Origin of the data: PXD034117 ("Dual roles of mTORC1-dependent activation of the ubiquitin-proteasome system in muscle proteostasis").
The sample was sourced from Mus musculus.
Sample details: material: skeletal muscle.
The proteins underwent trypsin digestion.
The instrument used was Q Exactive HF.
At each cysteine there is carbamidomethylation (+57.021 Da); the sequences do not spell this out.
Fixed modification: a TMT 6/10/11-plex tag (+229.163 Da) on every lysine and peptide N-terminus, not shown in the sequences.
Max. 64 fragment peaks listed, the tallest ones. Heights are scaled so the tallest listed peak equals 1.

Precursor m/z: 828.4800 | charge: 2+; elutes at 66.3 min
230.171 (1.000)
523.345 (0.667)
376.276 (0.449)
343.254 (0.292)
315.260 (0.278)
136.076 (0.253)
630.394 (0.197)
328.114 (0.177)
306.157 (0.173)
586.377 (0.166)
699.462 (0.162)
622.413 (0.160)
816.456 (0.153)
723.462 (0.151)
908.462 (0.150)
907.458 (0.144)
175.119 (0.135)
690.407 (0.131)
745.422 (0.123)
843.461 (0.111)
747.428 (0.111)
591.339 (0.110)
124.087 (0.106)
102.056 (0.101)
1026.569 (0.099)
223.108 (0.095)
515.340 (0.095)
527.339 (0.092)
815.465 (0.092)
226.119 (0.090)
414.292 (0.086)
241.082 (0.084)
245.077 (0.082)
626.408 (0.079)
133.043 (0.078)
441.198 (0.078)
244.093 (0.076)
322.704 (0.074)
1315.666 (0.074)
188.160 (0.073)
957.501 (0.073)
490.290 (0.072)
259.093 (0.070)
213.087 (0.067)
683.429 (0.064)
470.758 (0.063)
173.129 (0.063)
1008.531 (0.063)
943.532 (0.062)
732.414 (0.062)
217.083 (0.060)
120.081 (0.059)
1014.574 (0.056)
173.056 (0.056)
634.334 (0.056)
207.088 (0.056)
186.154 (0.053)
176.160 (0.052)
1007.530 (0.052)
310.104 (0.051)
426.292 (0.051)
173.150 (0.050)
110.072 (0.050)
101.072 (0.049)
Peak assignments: {"175.119": "y1", "630.394": "y5", "745.422": "y6", "957.501": "y8", "343.254": "b1", "414.292": "b2", "515.340": "b3", "586.377": "b4", "699.462": "b5", "1026.569": "b8", "315.260": "a1", "328.114": "PDD internal", "441.198": "LPDD internal", "101.072": "immonium Q", "230.171": "whole tag"}
Peptide call: IATALPDDIITQR [0.99]
Calculated monoisotopic mass: 1654.9457 Da | Error: -0.1 ppm | Backbone bonds with an ion: 8 of 12 | Source protein: DnaJ homolog subfamily C member 1 (Dnajc1, Q61712) | Protein positions: 400-412 | Species: Mus musculus